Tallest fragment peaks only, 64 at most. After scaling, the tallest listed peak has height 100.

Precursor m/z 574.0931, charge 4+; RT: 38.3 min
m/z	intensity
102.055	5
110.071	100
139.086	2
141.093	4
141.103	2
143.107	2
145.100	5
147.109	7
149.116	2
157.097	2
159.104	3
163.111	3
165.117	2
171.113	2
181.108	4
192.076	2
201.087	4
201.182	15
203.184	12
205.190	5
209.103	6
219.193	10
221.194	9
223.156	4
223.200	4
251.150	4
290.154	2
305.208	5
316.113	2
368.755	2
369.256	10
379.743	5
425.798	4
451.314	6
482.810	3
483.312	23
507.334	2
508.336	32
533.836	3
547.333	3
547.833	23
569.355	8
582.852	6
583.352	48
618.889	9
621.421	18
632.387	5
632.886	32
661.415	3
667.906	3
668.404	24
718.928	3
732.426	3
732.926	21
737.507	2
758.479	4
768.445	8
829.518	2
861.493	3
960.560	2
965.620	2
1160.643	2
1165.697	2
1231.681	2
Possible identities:
- [iTRAQ8plex]-K[iTRAQ8plex]LDEAVAEAHLGK[iTRAQ8plex] | almost certain, 99%
Chemical formula: C81[13C]21H173N26[15N]3O29; Mass error: -6.0 ppm; Intensity explained: 72%
Marked peaks: 102.055 (immonium E) | 110.071 (immonium H) | 171.113 (internal AV) | 181.108 (internal AH-CO) | 201.087 (internal EA) | 209.103 (internal AH) | 223.156 (internal HL-CO) | 251.150 (internal HL) | 305.208 (whole tag) | 316.113 (internal DEA) | 369.256 (b1++) | 379.743 (y4++) | 425.798 (b2++) | 451.314 (y1) | 483.312 (b3++) | 508.336 (y2) | 547.833 (b4++) | 583.352 (b5++) | 621.421 (y3) | 632.886 (b6++) | 668.404 (b7++) | 732.926 (b8++) | 737.507 (b1) | 758.479 (y4) | 768.445 (b9++) | 829.518 (y5) | 965.620 (b3) | 1165.697 (b5)

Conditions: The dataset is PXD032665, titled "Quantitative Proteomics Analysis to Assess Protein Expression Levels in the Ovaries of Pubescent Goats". Organism: Capra hircus. Enzymatic digestion was performed using trypsin. Spectra from Q Exactive HF.